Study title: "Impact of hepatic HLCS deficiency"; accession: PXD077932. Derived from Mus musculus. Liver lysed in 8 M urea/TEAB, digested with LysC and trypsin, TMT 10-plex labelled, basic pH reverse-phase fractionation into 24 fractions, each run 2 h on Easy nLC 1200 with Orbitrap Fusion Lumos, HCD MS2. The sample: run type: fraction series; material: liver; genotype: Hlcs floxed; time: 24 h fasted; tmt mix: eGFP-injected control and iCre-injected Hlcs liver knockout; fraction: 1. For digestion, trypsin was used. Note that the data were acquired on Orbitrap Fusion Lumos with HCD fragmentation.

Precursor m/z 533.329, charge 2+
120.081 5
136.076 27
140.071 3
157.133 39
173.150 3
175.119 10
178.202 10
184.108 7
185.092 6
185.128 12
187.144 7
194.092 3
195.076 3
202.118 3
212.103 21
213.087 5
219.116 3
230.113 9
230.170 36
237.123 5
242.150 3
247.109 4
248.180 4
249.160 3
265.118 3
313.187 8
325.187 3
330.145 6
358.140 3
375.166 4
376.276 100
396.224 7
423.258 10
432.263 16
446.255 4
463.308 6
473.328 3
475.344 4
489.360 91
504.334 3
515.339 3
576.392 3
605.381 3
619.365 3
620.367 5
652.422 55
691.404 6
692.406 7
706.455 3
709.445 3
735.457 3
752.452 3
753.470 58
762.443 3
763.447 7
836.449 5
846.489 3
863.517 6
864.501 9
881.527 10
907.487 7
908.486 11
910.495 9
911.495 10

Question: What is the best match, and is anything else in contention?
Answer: AIQTYLK(+229.16)
Estimated confidence: 98%
Next best: none found

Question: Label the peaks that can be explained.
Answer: y1 at 376.276; y2 at 489.360; y4 at 753.470; y3 at 652.422; a2 at 157.133; whole tag at 230.170; imm Y at 136.076; int QT-H2O at 212.103; y5-H2O++ at 432.263; b2 at 185.128; y5 at 881.527; int QT at 230.113; y5-NH3 at 864.501; b3 at 313.187; b4-H2O at 396.224; y5-H2O at 863.517; int TY-CO at 237.123; int TY-H2O at 247.109; int IQ at 242.150; int QT-CO at 202.118; y4-H2O at 735.457; int TY at 265.118

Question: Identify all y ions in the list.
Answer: y1, y2, y3, y4 and y5.

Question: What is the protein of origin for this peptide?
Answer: Protein mono-ADP-ribosyltransferase PARP3 (Parp3, Q3ULW8), residues 338 to 344.

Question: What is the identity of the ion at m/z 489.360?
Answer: The ion at m/z 489.360 is y2, corresponding to the last 2 residues (LK), charge 1+.